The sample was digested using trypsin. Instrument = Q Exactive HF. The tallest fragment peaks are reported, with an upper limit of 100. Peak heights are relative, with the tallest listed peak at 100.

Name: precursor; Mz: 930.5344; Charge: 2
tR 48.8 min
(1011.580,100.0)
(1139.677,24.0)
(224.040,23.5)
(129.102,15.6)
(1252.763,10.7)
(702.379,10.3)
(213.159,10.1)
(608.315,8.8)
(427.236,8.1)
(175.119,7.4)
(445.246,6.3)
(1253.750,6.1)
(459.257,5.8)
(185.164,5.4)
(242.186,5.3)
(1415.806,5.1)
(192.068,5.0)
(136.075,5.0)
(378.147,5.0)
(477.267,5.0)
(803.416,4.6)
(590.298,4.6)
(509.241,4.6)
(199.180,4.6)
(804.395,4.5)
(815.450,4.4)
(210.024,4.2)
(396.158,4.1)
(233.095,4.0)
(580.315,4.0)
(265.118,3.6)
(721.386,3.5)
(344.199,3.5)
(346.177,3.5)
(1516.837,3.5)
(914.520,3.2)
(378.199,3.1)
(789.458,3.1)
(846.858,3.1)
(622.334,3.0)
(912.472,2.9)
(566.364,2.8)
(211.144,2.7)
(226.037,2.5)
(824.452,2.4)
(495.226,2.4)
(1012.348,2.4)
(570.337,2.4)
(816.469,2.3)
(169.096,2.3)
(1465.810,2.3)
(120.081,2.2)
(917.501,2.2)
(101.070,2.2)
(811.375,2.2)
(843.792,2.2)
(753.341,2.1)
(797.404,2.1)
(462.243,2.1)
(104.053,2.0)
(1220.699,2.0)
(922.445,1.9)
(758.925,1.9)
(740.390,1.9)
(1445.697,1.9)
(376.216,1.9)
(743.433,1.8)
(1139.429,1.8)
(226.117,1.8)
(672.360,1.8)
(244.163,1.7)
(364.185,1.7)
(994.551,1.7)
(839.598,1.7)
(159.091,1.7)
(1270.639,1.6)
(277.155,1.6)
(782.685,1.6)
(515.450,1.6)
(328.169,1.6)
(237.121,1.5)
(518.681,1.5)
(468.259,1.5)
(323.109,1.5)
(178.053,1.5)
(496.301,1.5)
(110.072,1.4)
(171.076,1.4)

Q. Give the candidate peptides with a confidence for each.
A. VLMTYLKPVLPSLTER, confident

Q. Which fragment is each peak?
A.
m/z 104.053: M immonium
m/z 136.075: Y immonium
m/z 175.119: y(1)
m/z 185.164: a(2)
m/z 211.144: internal LP
m/z 213.159: b(2)
m/z 233.095: internal MT
m/z 237.121: internal TY-CO
m/z 242.186: internal LK
m/z 265.118: internal TY
m/z 277.155: internal YL
m/z 328.169: internal LMT-H2O
m/z 344.199: b(3)
m/z 346.177: internal LMT
m/z 378.147: internal MTY-H2O
m/z 378.199: internal TYL
m/z 396.158: internal MTY
m/z 427.236: b(4)-H2O
m/z 445.246: b(4)
m/z 509.241: internal LMTY
m/z 570.337: y(10)++
m/z 580.315: a(5)
m/z 590.298: b(5)-H2O
m/z 608.315: b(5)
m/z 702.379: y(6)
m/z 721.386: b(6)
m/z 815.450: y(7)
m/z 824.452: y(14)++
m/z 914.520: y(8)
m/z 994.551: y(9)-NH3
m/z 1011.580: y(9)
m/z 1139.677: y(10)
m/z 1252.763: y(11)
m/z 1415.806: y(12)